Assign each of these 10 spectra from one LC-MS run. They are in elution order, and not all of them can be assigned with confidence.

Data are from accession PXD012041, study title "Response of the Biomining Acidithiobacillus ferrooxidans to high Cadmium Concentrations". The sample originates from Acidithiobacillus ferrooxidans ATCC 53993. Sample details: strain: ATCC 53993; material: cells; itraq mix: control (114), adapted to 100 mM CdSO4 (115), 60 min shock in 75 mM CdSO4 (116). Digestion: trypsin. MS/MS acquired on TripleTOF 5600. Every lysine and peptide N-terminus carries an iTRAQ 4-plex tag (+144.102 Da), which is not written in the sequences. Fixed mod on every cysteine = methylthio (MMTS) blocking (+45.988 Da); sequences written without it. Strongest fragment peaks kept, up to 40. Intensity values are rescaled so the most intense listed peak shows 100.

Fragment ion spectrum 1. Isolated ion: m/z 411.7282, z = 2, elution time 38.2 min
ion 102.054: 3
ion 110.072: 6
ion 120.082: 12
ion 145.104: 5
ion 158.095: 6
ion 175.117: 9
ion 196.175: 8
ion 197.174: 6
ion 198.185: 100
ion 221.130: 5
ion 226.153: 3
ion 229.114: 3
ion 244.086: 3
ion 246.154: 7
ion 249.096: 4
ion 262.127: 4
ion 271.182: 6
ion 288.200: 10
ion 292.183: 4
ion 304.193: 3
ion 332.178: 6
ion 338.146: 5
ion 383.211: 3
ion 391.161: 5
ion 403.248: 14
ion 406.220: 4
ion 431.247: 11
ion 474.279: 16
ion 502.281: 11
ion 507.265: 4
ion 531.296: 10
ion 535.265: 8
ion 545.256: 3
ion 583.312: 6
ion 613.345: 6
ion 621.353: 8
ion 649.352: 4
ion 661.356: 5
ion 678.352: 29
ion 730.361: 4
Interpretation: unidentified

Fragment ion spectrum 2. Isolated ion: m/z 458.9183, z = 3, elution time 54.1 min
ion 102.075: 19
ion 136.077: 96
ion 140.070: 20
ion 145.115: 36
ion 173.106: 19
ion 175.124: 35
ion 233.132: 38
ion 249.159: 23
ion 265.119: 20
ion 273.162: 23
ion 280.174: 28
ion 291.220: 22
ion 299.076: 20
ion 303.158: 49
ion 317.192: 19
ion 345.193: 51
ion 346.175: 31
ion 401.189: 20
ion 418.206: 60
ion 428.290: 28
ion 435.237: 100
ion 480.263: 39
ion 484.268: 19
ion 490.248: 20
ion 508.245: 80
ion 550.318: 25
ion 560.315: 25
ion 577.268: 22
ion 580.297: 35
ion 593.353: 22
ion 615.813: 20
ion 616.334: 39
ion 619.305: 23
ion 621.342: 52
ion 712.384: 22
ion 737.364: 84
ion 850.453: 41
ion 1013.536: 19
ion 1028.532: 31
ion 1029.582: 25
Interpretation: AEYLYRPYR (low, 60%)
Peak assignments:
- 435.237: y3+
- 136.077: imm(Y)
- 737.364: y5-NH3+
- 508.245: b3+
- 418.206: y3-NH3+
- 621.342: b4+
- 345.193: b2+
- 850.453: y6-NH3+
- 480.263: a3+
- 580.297: y8++
- 490.248: b3-H2O+
- 317.192: a2+
- 1013.536: y7-NH3+

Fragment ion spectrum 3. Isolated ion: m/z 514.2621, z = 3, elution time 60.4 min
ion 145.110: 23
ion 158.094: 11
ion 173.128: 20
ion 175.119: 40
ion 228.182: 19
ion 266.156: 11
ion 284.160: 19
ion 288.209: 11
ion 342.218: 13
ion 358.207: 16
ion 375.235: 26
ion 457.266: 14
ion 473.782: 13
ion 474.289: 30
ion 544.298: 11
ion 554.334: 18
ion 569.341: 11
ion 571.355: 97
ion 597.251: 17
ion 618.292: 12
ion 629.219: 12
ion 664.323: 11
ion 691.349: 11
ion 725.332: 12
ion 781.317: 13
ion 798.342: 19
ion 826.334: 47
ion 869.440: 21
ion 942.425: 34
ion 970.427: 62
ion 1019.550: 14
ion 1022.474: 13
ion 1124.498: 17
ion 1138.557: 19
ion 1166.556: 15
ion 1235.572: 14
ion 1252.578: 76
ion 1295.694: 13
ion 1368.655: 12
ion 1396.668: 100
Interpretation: not identified

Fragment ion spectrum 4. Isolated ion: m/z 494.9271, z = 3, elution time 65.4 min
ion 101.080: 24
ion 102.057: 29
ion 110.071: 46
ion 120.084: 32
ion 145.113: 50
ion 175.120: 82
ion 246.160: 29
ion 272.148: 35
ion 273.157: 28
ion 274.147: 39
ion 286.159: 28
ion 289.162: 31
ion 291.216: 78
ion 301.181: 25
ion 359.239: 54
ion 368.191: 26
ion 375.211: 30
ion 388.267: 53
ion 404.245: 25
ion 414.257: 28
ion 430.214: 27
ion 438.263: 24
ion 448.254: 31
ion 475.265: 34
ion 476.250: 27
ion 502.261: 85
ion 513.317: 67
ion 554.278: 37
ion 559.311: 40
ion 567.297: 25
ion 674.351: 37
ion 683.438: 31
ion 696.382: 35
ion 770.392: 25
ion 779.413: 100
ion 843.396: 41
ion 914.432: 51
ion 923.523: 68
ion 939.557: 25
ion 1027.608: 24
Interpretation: unidentified

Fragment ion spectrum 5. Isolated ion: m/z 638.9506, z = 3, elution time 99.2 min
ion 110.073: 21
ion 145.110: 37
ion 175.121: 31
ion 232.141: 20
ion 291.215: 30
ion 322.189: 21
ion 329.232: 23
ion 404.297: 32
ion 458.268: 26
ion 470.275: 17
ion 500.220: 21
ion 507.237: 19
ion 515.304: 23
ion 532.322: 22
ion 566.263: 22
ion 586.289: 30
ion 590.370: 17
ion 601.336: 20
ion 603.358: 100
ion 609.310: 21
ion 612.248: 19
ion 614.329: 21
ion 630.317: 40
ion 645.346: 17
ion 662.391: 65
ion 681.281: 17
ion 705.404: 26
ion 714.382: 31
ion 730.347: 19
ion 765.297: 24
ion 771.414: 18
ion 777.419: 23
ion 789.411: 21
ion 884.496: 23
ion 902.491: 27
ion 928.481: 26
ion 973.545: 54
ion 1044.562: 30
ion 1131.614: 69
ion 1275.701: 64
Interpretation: none found

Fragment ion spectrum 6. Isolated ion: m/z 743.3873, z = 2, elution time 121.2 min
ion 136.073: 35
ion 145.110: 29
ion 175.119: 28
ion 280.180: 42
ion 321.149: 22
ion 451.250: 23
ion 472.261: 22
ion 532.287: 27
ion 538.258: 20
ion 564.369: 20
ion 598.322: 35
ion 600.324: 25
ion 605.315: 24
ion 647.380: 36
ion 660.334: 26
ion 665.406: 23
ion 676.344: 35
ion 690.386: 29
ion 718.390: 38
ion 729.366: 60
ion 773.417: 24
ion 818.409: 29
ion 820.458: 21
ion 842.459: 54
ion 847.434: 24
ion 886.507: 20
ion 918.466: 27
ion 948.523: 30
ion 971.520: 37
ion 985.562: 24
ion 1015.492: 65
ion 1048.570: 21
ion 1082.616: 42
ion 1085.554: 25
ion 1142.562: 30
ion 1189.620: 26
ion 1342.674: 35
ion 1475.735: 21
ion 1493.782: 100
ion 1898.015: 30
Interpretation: unassigned

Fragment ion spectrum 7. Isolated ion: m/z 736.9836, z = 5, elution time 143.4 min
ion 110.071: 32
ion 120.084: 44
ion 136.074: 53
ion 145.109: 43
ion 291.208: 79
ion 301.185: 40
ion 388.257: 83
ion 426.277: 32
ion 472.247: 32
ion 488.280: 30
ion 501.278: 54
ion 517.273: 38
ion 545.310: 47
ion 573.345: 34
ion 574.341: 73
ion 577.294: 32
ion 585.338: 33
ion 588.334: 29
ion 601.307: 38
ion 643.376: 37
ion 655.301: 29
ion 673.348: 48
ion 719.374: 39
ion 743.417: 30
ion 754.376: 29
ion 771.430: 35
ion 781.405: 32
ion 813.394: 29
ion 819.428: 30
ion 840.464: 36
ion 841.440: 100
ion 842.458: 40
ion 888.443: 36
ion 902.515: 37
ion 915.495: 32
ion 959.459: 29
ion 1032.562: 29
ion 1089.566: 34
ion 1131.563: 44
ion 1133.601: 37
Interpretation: no reliable match

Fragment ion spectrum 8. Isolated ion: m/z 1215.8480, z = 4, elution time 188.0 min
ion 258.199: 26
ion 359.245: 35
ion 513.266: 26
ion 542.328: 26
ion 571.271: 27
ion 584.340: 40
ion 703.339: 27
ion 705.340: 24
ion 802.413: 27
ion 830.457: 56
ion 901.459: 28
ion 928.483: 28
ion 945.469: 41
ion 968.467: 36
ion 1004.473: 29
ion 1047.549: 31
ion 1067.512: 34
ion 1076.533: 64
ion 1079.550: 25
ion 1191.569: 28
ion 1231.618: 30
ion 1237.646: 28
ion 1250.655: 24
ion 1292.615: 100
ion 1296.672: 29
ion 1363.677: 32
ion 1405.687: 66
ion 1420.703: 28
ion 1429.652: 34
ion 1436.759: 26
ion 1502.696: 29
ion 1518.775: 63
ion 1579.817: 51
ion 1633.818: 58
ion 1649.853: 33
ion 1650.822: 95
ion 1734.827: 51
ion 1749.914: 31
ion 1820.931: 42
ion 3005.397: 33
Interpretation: unassigned

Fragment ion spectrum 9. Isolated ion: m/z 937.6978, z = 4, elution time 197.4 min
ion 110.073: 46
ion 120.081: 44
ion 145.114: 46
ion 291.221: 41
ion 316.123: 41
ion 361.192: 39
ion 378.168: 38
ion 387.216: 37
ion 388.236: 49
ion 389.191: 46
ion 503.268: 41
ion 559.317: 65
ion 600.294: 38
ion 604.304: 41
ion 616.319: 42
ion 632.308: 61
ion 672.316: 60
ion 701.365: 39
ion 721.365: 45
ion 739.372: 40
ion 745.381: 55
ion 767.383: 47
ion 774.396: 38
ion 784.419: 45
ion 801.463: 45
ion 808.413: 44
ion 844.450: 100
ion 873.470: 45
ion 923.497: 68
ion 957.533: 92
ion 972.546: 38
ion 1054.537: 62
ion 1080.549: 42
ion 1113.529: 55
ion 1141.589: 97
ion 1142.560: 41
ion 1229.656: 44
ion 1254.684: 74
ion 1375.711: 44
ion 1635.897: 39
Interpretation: no reliable match

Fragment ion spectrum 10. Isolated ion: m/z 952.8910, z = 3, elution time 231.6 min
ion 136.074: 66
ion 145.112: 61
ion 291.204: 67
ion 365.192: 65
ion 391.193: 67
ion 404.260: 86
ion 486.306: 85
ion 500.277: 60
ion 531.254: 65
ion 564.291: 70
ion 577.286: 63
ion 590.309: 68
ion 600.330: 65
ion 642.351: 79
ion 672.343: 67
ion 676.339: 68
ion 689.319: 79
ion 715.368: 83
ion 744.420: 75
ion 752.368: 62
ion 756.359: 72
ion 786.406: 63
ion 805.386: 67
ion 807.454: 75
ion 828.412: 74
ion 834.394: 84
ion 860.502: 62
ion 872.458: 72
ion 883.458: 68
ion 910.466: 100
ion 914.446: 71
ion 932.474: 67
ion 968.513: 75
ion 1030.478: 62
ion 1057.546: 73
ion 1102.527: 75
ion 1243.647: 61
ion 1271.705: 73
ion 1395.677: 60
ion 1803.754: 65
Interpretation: no peptide assigned